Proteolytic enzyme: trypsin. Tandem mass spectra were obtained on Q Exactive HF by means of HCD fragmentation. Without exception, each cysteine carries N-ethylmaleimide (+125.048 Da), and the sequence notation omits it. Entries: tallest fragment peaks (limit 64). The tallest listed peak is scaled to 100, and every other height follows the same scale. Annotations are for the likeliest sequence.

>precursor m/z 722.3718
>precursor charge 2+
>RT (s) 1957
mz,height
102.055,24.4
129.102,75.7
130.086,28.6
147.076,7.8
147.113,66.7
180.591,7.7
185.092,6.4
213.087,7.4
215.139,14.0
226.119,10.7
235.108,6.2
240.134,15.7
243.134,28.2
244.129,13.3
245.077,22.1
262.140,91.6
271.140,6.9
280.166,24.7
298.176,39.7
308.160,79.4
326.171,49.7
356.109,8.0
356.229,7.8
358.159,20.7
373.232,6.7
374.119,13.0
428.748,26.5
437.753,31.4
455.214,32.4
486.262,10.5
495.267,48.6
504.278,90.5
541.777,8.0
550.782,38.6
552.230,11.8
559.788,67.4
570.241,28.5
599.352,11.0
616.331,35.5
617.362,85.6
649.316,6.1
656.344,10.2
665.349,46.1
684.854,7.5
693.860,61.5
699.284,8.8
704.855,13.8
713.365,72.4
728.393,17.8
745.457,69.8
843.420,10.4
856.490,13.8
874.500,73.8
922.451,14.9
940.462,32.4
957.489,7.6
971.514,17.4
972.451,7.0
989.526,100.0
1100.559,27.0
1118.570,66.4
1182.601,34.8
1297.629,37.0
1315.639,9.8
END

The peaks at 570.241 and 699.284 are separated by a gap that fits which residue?
The gap amounts to 129.043; the matching residue is glutamate (E) at residue mass 129.043.

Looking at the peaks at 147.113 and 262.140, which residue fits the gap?
The separation is 115.027, consistent with aspartate (D) at residue mass 115.027.

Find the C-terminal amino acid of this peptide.
The residue is lysine (K).

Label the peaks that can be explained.
989.526 (y7), 262.140 (y2), 504.278 (y3), 617.362 (y4), 308.160 (b3-H2O), 129.102 (y1-H2O), 874.500 (y6), 713.365 (prec-H2O²⁺), 745.457 (y5), 559.788 (y8²⁺), 147.113 (y1), 1118.570 (y8), 326.171 (b3), 495.267 (y7²⁺), 298.176 (a3), 550.782 (y8-H2O²⁺), 1297.629 (b10), 616.331 (y9²⁺), 1182.601 (b9), 455.214 (b4), 940.462 (b8), 437.753 (y6²⁺), 130.086 (y1-NH3), 570.241 (b5), 243.134 (IE internal), 1100.559 (y8-H2O), 428.748 (y6-H2O²⁺), 102.055 (imm(E)), 245.077 (ED internal), 358.159 (IED internal), 971.514 (y7-H2O), 922.451 (b8-H2O), 215.139 (TI internal), 856.490 (y6-H2O), 244.129 (y2-H2O), 374.119 (EDE internal), 552.230 (b5-H2O), 599.352 (y4-H2O), 486.262 (y3-H2O), 699.284 (b6), 356.109 (EDE-H2O internal), 356.229 (LK(gg) internal), 213.087 (b2), 373.232 (y5²⁺), 185.092 (a2), 649.316 (b10²⁺)

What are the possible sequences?
(pyro)-QTIEDEKLK(gg)DK
Estimated confidence: very high, 99%

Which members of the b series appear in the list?
b2, b3, b4, b5, b6, b8, b9 and b10.

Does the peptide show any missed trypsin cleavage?
Missed after K7; count 1.

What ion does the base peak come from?
The peak at m/z 989.526 is y7: the last 7 residues (DEKLKDK), charge 1+.

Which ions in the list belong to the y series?
y1, y2, y3, y4, y5, y6, y7, y8 and y9.